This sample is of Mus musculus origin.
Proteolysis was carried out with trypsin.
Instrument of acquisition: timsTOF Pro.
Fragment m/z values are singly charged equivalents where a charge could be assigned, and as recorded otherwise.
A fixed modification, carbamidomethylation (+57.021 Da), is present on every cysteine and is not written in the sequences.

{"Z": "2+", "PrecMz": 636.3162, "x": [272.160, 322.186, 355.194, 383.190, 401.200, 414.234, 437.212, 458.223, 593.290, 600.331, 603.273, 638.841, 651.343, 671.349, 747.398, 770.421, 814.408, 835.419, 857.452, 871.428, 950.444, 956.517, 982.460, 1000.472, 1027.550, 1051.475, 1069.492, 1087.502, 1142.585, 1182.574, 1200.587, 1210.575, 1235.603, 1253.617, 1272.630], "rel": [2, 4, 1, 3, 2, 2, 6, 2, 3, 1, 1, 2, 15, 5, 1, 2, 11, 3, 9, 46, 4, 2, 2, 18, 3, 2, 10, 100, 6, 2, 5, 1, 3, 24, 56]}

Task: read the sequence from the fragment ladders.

Neutral precursor mass: 1270.618 Da, from m/z 636.3162 at charge 2+.

y ions in order from the C-terminus, measured from water plus a proton (19.018):
y2 322.186: +303.168 = possibly F + R (order not shown)
y3 437.212: +115.026 = D
y 651.343: +214.131 = possibly L/I + T (order not shown)
y 814.408: +163.065 = Y
y 871.428: +57.020 = G
y 1000.472: +129.044 = E
y 1087.502: +87.030 = S
y 1200.587: +113.085 = L/I
Last y ion to whole peptide (MH+): 71.04 = A

We read the b series from the N-terminus, starting from a proton (1.007):
b 272.160: +271.153 = a gap (residues unknown)
b 401.200: +129.040 = E
b 458.223: +57.023 = G
b 835.419: +377.196 = a gap (residues unknown)
b 950.444: +115.025 = D
Spacing between the final b ion and MH+ minus water: 303.17 = possibly F + R (order not shown)

Together the steps give ALSEGY{214.131}D{303.168}, with each open stretch written as its mass. Mass does not tell L from I, so L stands for either.

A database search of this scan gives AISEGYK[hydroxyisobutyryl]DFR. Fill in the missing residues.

214.131: K[hydroxyisobutyryl], 214.132 by calculation
303.168: FR, 303.170 by calculation
Peptide mass: 1270.619 Da (calculated).

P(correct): 0.90
Marked peaks: [(1087.502, "y8"), (871.428, "y6"), (1000.472, "y7"), (651.343, "y4"), (814.408, "y5"), (1069.492, "y8-18"), (437.212, "y3"), (1200.587, "y9"), (322.186, "y2"), (950.444, "b8"), (383.190, "b4-18"), (835.419, "b7"), (982.460, "y7-18"), (272.160, "b3"), (401.200, "b4"), (1182.574, "y9-18"), (458.223, "b5"), (603.273, "b6-18")]